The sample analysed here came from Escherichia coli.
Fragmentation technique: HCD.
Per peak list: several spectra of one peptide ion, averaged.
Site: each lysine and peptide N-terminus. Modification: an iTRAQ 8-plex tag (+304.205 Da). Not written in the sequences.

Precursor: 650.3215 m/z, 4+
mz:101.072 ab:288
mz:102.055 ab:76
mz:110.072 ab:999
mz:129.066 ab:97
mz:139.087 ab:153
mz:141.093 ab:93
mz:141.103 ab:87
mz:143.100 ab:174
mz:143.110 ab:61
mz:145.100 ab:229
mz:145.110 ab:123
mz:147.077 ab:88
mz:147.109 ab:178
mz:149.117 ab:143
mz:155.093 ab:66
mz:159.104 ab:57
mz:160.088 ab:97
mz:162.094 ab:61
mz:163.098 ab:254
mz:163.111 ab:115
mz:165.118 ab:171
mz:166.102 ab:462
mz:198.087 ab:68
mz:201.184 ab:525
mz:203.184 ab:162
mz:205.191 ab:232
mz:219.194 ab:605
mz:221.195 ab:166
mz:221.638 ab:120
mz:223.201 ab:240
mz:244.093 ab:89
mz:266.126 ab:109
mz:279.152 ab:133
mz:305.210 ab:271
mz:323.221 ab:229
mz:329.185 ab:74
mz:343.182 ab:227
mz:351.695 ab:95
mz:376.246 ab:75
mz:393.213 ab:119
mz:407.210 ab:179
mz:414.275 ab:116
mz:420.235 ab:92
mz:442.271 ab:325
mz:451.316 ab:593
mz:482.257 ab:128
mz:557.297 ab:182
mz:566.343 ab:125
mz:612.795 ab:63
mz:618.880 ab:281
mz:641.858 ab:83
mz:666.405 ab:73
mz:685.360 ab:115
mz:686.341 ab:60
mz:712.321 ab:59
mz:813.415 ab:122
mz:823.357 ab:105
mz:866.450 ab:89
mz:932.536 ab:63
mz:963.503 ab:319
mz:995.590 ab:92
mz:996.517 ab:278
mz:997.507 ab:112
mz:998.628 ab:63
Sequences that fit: {"HN[Deamidated]QQPTETEHQPGNEDK": "99%"}
Mods: deamidation on N2
Monoisotopic mass: 2597.2567 Da
Matched intensity: 39%
From protein: Hydrogenase-1 small chain (hyaA, P69739)
Protein positions: 354-370
Order not shown by the fragments: P5-Q11, G13-E15
Assignments: y1 451.316, y2 566.343, y5 866.450, y6 963.503, y6^2+ 482.257, b1 442.271, b1^2+ 221.638, b2 557.297, b2^2+ 279.152, b3 685.360, b3^2+ 343.182, b4 813.415, b4^2+ 407.210, b8-NH3^2+ 612.795, a1 414.275, immonium Q 101.072, immonium E 102.055, immonium H 110.072, cleaved tag 305.210